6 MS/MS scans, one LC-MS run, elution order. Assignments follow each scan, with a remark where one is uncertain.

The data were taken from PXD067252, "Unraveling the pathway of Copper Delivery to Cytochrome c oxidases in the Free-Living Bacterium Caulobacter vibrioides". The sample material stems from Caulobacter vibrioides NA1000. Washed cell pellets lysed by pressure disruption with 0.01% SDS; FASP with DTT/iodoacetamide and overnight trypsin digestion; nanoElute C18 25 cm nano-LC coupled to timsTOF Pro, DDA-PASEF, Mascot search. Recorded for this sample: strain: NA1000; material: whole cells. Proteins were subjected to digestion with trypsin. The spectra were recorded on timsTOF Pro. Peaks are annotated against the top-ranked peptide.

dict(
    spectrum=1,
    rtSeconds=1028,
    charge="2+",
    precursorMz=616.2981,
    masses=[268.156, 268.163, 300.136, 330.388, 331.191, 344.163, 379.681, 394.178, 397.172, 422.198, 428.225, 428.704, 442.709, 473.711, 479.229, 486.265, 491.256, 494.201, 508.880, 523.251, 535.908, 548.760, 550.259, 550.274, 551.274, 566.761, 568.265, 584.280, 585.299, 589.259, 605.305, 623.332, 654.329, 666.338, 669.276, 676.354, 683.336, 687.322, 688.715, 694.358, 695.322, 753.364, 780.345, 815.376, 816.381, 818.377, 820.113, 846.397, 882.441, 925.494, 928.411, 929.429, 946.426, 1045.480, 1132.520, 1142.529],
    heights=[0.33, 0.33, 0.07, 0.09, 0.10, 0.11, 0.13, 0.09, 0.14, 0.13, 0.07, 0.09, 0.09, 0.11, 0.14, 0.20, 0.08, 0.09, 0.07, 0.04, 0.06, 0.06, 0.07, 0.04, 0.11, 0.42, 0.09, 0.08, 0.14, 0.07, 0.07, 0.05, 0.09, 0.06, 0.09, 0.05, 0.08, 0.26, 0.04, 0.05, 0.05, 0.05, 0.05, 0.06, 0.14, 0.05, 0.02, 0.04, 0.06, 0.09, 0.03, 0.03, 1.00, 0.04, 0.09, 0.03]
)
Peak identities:
- 422.198: y4
- 479.229: y5
- 550.259: y6
- 687.322: y7
- 344.163: y7 2+
- 379.681: y8 2+
- 815.376: y9
- 946.426: y10
- 473.711: y10 2+
- 1045.480: y11
- 523.251: y11 2+
- 1132.520: y12
- 566.761: y12 2+
- 753.364: b8
- 486.265: y6-CH4SO
- 694.358: y8-CH4SO
- 268.163: b3-H2O
Peptide call: VSVMGAHAGAM[Oxidation]GK, 0.99
Calculated mass: 1230.5849 Da
Share of listed intensity explained: 51%
Bonds covered: 9 of 12
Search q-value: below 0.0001
Species: Caulobacter vibrioides
Order not shown by the fragments: A10-K13

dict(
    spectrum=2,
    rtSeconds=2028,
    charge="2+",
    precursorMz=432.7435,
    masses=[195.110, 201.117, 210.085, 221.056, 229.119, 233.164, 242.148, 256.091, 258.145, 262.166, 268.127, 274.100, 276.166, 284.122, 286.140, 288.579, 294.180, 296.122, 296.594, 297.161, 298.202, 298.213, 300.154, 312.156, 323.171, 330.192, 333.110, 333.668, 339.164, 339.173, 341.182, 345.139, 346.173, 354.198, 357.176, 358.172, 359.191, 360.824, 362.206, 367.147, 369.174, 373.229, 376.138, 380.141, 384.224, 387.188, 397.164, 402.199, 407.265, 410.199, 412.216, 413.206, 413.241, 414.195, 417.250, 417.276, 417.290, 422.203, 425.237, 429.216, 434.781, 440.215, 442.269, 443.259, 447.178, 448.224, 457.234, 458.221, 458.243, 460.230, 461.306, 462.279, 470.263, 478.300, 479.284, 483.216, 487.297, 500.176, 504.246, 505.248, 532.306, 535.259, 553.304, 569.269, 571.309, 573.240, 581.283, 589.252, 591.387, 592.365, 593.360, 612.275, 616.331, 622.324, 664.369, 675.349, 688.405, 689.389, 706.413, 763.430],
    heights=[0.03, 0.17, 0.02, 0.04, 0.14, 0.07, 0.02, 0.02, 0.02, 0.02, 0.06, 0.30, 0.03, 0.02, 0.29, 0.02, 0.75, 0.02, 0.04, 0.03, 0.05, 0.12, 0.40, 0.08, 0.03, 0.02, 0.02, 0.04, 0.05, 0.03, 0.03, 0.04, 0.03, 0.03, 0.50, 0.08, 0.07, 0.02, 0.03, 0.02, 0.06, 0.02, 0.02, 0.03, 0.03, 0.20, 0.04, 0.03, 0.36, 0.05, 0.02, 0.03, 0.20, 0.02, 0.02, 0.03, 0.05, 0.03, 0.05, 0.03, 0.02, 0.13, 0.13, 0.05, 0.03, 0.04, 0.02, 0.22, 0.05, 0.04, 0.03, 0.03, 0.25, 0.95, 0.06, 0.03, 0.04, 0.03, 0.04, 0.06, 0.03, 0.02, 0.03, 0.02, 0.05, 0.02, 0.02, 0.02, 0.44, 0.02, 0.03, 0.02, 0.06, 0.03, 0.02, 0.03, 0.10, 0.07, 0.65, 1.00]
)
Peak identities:
- 294.180: y2
- 407.265: y3
- 478.300: y4
- 591.387: y5
- 706.413: y6
- 763.430: y7
- 274.100: b3
- 387.188: b4
- 458.221: b5
- 571.309: b6
- 688.405: y6-H2O
- 689.389: y6-NH3
- 256.091: b3-H2O
- 369.174: b4-H2O
- 440.215: b5-H2O
- 553.304: b6-H2O
- 359.191: a4
- 229.119: int DI
- 286.140: int GDI
- 298.213: int IAL
- 300.154: int DIA
- 357.176: int GDIA
- 413.241: int DIAL
Peptide call: TGDIALFK, 0.99
Calculated mass: 863.4753 Da
Share of listed intensity explained: 70%
Bonds covered: 6 of 7
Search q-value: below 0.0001
Species: Caulobacter vibrioides
Order not shown by the fragments: F7-K8

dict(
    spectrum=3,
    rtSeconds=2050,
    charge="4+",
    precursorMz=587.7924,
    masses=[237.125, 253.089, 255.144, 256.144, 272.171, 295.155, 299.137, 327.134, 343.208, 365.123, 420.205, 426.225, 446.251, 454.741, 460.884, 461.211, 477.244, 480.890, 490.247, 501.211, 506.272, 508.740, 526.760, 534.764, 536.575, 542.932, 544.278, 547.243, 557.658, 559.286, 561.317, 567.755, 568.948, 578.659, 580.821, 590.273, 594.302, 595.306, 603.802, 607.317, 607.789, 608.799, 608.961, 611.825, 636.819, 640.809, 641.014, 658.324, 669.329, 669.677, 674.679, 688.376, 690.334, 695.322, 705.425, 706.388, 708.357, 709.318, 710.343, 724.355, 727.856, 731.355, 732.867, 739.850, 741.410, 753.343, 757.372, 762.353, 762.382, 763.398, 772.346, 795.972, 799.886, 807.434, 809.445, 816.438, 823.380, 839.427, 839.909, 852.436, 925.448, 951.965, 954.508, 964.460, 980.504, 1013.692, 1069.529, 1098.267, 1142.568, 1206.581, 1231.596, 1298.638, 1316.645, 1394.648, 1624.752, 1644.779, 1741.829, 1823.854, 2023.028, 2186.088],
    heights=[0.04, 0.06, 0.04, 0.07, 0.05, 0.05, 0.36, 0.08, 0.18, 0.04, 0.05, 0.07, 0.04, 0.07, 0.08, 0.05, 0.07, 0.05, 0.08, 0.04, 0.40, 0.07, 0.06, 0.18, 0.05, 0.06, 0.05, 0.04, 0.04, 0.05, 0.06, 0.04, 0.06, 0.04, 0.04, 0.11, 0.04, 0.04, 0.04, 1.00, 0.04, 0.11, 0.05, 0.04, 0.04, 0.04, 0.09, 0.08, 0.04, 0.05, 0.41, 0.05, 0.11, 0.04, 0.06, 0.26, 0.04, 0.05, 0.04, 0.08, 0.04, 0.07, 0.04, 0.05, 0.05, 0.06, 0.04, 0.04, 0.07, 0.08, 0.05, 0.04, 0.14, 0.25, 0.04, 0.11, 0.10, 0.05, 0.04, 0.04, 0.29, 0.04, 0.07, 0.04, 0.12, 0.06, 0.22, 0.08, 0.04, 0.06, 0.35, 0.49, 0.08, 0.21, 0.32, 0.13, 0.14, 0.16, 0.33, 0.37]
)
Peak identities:
- 272.171: y2
- 343.208: y3
- 506.272: y4
- 607.317: y5
- 706.388: y6
- 807.434: y7
- 954.508: y8
- 1069.529: y9
- 1206.581: y10
- 603.802: y10 2+
- 839.427: y14 2+
- 674.679: y17 3+
- 327.134: b2
- 1142.568: b9
- 1394.648: b11
- 1741.829: b14
- 255.144: y2-NH3
- 295.155: y5-H2O 2+
- 688.376: y6-H2O
- 526.760: y9-NH3 2+
- 1316.645: y11-H2O
- 708.357: y12-H2O 2+
- 762.353: b12-H2O 2+
- 1624.752: b13-H2O
- 299.137: a2
- 501.211: int HDFT
Peptide call: YYSTRPFVQHDFTVTYAPR, 0.99
Calculated mass: 2347.1386 Da
Share of listed intensity explained: 42%
Bonds covered: 11 of 18
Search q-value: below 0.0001
Species: Caulobacter vibrioides
Order not shown by the fragments: S3-R5, P6-Q9, P18-R19

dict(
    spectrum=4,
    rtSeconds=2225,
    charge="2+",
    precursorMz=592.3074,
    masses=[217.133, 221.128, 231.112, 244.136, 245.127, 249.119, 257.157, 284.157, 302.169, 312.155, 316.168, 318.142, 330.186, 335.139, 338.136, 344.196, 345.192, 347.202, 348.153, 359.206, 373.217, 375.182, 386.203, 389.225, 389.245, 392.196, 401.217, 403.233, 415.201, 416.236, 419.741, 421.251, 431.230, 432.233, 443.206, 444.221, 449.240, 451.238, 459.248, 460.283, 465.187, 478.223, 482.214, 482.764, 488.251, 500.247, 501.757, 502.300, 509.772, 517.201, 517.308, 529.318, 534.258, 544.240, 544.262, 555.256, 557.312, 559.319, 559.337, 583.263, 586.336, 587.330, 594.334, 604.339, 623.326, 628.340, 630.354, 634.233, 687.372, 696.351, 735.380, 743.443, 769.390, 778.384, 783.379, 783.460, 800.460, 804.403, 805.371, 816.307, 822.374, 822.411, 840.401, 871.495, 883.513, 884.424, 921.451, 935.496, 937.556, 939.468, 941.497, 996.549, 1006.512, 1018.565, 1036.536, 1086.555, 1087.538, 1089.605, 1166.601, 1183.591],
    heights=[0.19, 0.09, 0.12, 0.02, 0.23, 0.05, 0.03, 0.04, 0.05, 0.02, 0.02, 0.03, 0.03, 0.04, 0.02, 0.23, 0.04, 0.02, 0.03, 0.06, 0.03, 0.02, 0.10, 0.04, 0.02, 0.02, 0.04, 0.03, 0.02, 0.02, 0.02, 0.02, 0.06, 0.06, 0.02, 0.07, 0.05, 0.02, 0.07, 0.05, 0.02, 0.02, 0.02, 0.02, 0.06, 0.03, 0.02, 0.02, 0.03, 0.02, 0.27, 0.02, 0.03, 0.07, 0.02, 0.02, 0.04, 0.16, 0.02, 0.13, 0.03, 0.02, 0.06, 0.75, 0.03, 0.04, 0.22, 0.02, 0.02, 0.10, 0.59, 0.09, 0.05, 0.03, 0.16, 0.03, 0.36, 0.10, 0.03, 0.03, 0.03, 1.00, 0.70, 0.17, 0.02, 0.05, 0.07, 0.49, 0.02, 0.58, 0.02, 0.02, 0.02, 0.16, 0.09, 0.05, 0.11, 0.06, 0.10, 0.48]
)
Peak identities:
- 389.245: y3
- 460.283: y4
- 517.308: y5
- 604.339: y6
- 735.380: y7
- 822.411: y8
- 935.496: y9
- 1036.536: y10
- 249.119: b2
- 449.240: b4
- 586.336: y6-H2O
- 804.403: y8-H2O
- 805.371: y8-NH3
- 459.248: y9-H2O 2+
- 509.772: y10-H2O 2+
- 231.112: b2-H2O
- 344.196: b3-H2O
- 431.230: b4-H2O
- 221.128: a2
- 284.157: int TLS-H2O
- 302.169: int TLS
Peptide call: FTLSMSGATLR, 0.99
Calculated mass: 1182.6067 Da
Share of listed intensity explained: 41%
Bonds covered: 8 of 10
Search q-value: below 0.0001
Species: Caulobacter vibrioides
Order not shown by the fragments: T9-R11

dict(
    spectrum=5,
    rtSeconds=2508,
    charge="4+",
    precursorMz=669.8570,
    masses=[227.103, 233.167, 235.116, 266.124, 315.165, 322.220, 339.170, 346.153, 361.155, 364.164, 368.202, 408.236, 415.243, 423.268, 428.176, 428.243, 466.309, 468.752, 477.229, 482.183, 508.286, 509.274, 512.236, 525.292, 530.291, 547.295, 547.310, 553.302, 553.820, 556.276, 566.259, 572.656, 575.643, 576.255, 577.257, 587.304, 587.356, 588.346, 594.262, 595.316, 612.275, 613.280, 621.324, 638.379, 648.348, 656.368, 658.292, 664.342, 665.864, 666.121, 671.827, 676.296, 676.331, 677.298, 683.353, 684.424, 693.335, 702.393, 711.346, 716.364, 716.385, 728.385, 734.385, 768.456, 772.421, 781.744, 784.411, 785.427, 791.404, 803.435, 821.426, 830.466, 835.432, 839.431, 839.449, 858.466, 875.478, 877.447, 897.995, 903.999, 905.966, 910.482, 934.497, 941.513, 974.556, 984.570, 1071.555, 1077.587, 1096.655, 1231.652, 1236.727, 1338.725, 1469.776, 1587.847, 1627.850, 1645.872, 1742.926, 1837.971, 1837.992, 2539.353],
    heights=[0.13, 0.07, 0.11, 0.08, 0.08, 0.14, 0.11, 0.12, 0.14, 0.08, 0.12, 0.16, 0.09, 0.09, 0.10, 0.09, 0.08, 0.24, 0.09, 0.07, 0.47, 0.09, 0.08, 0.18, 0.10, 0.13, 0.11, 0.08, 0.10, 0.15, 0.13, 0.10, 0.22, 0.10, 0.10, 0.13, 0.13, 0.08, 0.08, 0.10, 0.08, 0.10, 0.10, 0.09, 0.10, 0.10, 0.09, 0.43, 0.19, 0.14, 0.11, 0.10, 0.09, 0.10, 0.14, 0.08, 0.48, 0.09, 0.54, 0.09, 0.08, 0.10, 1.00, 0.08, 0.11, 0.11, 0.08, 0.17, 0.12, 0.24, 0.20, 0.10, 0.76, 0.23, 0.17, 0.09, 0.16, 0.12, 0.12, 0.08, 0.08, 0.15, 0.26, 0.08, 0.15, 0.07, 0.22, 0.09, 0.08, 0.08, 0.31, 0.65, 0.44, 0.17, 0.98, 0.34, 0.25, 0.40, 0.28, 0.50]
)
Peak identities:
- 508.286: y4
- 734.385: y6
- 835.432: y7
- 934.497: y8
- 1071.555: y9
- 1627.850: y15
- 1837.971: y17
- 2539.353: y23
- 235.116: b2
- 364.164: b3
- 612.275: b5
- 711.346: b6
- 839.449: b7
- 468.752: b8 2+
- 525.292: b9 2+
- 803.435: b15 2+
- 1742.926: b16
- 648.348: b18 3+
- 716.364: y6-H2O
- 910.482: y17-H2O 2+
- 346.153: b3-H2O
- 594.262: b5-H2O
- 693.335: b6-H2O
- 821.426: b7-H2O
- 665.864: b12-H2O 2+
- 1587.847: b15-H2O
- 683.353: a6
- 227.103: int PE
Peptide call: HPEFTVKPIALDGVTHVTPEGYLR, 0.99
Calculated mass: 2675.4071 Da
Share of listed intensity explained: 47%
Bonds covered: 13 of 23
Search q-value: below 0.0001
Species: Caulobacter vibrioides
Order not shown by the fragments: F4-T5, A10-T15, P19-E20, G21-R24

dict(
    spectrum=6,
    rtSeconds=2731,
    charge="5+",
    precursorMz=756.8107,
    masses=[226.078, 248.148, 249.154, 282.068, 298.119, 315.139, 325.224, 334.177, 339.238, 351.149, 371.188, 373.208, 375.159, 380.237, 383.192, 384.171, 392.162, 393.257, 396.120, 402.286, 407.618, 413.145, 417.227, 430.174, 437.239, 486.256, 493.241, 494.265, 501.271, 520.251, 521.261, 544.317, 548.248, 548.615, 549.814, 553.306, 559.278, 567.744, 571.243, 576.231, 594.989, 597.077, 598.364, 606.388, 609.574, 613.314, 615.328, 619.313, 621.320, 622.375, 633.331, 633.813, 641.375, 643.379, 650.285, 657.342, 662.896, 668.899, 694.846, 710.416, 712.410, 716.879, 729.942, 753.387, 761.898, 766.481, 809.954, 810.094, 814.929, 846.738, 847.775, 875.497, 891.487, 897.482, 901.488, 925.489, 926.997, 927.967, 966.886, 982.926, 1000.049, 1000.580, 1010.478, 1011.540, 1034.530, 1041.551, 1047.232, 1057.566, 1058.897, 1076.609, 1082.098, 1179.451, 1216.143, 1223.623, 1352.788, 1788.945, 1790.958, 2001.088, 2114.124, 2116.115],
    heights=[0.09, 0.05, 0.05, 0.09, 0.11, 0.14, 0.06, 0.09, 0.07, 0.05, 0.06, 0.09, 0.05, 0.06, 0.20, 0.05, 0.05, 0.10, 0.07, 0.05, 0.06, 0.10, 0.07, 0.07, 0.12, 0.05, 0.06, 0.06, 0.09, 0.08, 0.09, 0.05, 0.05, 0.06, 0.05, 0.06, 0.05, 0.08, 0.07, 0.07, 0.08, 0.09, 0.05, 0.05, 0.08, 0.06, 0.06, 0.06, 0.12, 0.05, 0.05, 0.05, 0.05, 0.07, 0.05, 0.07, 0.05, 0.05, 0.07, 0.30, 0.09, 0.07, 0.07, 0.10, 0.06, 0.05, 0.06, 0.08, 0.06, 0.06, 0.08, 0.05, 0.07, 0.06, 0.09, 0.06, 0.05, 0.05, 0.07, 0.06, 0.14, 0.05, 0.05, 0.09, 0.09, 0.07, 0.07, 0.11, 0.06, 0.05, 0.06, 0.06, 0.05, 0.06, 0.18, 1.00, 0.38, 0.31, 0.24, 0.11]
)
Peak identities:
- 1788.945: y17
- 1000.049: y19 2+
- 2114.124: y20
- 1057.566: y20 2+
- 810.094: y22 3+
- 847.775: y23 3+
- 334.177: b3
- 544.317: b5
- 643.379: b6
- 1352.788: b12
- 891.487: b15 2+
- 486.256: y9-NH3 2+
- 1041.551: y10-H2O
- 325.224: int VPK
- 383.192: int PAVD
- 430.174: int WQD
- 520.251: int PAVDH
- 710.416: int PKEELI
Peptide call: YLGPLVPKEELIWQDPIPAVDHPLADDKDIAALK, 0.60